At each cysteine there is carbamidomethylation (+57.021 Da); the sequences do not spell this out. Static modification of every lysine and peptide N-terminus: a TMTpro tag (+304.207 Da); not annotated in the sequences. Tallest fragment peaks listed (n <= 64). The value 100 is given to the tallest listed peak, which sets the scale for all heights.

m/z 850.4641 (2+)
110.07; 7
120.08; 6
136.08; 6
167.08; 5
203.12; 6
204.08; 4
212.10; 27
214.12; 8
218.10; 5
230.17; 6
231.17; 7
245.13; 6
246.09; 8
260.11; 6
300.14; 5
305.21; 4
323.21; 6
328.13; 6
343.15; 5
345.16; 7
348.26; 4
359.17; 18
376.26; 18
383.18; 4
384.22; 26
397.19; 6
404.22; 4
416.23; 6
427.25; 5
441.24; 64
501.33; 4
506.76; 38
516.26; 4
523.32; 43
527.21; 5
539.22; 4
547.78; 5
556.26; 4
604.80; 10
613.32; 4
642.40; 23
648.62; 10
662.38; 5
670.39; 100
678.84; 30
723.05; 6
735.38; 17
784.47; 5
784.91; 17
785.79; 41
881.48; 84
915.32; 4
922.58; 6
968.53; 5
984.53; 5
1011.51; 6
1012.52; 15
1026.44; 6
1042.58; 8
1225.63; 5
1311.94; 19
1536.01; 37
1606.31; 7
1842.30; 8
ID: AFFPNMVNMIVL, 0.98
Theoretical neutral mass: 1698.9162 Da
Matched intensity: 39%
Cleavages seen: 7 of 11
Cleavage: one end was not made by the enzyme
Fragment assignments:
- 231.17: y2 +VL
- 376.26: b1 +A
- 523.32: b2 +F
- 670.39: b3 +F
- 881.48: b5 +PN
- 1012.52: b6 +M
- 1225.63: b8 +VN
- 642.40: a3
- 984.53: a6
- 343.15: PNM internal
- 345.16: NMV internal
- 359.17: FPN internal
- 556.26: PNMVN internal
- 120.08: imm. F
- 305.21: intact tag

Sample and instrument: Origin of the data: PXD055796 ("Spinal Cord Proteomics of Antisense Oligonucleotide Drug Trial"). The origin of the sample is Homo sapiens. The sample: run type: fraction series; material: spinal cord tissue; extract: high-pH reversed-phase peptide fraction; fraction: 43. The digest was prepared with trypsin. Instrument and fragmentation method: Orbitrap Astral, HCD.